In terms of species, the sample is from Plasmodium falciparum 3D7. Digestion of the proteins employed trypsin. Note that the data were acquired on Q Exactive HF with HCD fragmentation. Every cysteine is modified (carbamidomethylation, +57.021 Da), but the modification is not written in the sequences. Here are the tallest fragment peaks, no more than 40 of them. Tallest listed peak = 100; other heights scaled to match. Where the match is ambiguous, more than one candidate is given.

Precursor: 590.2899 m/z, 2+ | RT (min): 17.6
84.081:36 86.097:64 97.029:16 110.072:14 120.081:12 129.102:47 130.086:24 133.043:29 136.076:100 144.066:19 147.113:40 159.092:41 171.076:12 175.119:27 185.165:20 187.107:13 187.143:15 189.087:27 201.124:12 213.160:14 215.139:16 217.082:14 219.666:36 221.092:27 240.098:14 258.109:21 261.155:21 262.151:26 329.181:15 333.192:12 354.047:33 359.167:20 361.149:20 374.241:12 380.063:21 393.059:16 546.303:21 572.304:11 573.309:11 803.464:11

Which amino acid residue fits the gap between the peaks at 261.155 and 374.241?
Peak-to-peak difference 113.086; matches leucine or isoleucine (L/I), residue mass 113.084.

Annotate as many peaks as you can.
{"147.11": "y1 +K", "261.16": "y2 +N", "374.24": "y3 +I", "803.46": "y7", "217.08": "b2 +DT", "129.10": "y1-H2O", "130.09": "y1-NH3", "189.09": "a2", "329.18": "int. SIQ", "84.08": "Imm-K-NH3", "86.10": "Imm-L/I", "133.04": "Imm-C(cam)"}

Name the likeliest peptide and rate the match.
DTCTSIQINK (confidence 99%)

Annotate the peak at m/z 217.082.
The identity of the m/z 217.082 peak is b2: the first 2 residues (DT), charge 1+.